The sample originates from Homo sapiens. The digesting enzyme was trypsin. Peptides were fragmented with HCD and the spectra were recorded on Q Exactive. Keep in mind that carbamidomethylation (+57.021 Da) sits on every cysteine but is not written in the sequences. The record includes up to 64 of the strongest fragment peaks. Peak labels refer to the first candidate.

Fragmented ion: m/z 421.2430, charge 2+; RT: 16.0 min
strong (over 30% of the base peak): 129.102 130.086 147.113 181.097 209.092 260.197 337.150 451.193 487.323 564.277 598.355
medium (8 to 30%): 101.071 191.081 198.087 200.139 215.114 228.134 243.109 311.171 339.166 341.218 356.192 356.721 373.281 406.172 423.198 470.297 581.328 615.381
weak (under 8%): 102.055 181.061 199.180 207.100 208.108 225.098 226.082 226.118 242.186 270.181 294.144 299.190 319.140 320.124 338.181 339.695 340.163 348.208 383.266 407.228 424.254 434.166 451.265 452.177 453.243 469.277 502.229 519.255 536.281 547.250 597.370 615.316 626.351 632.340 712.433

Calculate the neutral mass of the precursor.
840.471 Da, the result of (m/z minus 1.00728) times 2.

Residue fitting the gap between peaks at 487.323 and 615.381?
Taking the difference yields 128.058, in agreement with glutamine (Q), residue mass 128.059.

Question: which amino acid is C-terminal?
K = lysine.

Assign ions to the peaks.
y(1) 147.113
y(2) 260.197
y(3) 373.281
y(4) 487.323
y(5) 615.381
y(6) 712.433
y(6)++ 356.721
y(1)-H2O 129.102
y(1)-NH3 130.086
y(2)-H2O 242.186
y(4)-NH3 470.297
y(5)-NH3 598.355
y(6)-NH3++ 348.208
b(2)-H2O 209.092
b(3)-H2O 337.150
b(4)-H2O 451.193
b(4)-NH3 452.177
b(5)-H2O 564.277
a(1) 102.055
internal NL-CO 200.139
internal QN-CO 215.114
internal PQ 226.118
internal NL 228.134
internal QN 243.109
internal PQN 340.163
internal NLI 341.218
internal QNL 356.192
internal PQNL 453.243
internal QNLI 469.277
Q immonium 101.071

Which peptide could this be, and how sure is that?
- EPQNLIK [99%]